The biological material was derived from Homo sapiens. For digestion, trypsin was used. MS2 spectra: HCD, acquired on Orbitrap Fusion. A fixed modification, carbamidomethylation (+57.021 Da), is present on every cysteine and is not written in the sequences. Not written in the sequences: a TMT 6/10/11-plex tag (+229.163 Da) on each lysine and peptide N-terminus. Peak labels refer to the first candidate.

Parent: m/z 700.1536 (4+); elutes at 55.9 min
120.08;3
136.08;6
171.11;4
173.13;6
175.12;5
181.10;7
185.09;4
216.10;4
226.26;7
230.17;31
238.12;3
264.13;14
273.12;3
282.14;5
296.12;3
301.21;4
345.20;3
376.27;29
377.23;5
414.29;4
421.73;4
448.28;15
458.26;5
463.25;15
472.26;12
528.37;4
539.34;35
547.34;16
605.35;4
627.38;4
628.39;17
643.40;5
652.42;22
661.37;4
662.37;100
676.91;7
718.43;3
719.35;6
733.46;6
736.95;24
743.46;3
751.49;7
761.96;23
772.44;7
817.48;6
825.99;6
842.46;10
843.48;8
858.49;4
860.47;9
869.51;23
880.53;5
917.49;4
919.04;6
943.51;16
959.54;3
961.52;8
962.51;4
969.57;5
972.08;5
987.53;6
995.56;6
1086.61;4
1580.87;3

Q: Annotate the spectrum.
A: b4 at 662.37 | y2 at 539.34 | cleaved tag at 230.17 | y1 at 376.27 | y11²⁺ at 869.51 | y9²⁺ at 761.96 | y3 at 652.42 | b7-H2O at 943.51 | b3 at 547.34 | b2 at 448.28 | b6-H2O at 842.46 | b6 at 860.47 | b7 at 961.52 | y7²⁺ at 676.91 | y4 at 751.49 | y10²⁺ at 825.99 | y12²⁺ at 919.04 | y6 at 995.56 | y8²⁺ at 733.46 | y10-NH3²⁺ at 817.48 | Y immonium at 136.08 | y5 at 880.53 | y13²⁺ at 969.57 | int(GLKD) at 643.40 | int(SQ) at 216.10 | int(AV) at 171.11 | int(GLK) at 528.37 | b14²⁺ at 959.54 | int(SQG) at 273.12 | F immonium at 120.08

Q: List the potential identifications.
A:
1. FAVDPTTVSQGLKDEVLYK (0.99)

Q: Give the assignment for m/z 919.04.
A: m/z 919.04 is y12²⁺: the last 12 residues (VSQGLKDEVLYK), charge 2+.

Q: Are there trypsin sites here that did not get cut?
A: missed=1; after K13.

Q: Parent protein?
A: Dual specificity protein phosphatase 12 (DUSP12, Q9UNI6), residues 202 to 220.

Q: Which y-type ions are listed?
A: y1, y2, y3, y4, y5, y6, y7, y8, y9, y10, y11, y12 and y13.